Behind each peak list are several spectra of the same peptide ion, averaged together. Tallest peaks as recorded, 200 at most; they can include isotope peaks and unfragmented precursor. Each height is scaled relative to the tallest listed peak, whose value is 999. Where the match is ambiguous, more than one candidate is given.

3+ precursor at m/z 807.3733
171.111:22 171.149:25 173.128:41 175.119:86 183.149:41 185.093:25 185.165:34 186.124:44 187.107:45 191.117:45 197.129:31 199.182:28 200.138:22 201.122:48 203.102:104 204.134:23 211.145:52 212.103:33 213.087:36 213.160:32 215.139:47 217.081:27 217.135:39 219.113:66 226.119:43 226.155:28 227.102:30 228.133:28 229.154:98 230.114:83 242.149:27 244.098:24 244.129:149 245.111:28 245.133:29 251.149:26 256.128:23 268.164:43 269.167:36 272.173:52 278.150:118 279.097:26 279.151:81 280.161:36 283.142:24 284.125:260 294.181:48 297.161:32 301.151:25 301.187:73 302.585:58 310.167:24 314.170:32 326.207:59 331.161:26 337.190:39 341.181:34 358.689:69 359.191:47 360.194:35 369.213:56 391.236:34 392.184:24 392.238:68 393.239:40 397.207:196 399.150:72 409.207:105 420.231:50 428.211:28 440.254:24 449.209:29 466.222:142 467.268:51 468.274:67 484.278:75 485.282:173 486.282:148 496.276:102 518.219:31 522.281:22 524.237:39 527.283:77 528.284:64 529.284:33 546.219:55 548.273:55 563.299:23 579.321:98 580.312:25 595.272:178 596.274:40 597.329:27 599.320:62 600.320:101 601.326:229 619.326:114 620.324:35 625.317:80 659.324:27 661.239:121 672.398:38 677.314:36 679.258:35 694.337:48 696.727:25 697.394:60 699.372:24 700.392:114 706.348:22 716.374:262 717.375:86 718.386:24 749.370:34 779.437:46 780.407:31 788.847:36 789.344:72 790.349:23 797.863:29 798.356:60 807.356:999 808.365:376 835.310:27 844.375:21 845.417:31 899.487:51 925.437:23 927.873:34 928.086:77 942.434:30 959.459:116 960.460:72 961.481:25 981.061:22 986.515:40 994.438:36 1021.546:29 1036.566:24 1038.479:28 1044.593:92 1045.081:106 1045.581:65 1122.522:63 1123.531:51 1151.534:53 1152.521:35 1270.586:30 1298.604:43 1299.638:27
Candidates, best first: {"LWNVHN[Deamidated]GTNNFYNEPPFAER": "uncertain, 50%", "LWNVHNGTNN[Deamidated]FYNEPPFAER": "outside chance, 15%", "LWNVHNGTN[Deamidated]NFYNEPPFAER": "outside chance, 15%", "LWN[Deamidated]VHNGTNNFYNEPPFAER": "outside chance, 10%"}
The site of the modification is ambiguous.
Peak assignments for the leading candidate:
  716.374 y6
  959.459 y8
  619.326 y5
  717.375 y6+i
  175.119 y1
  960.460 y8+i
  358.689 y6²⁺
  1122.522 y9
  1151.534 b10
  272.173 a2
  1123.531 a10
  359.191 y6²⁺+i
  1298.604 b11
  620.324 y5+i
  1152.521 b10+i
  845.417 y7
  942.434 y8-NH3
  1270.586 a11
  718.386 y6+2i
  310.167 y5²⁺
  844.375 b14-NH3²⁺

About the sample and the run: The biological source of the sample is Escherichia coli. Peptide fragmentation: HCD.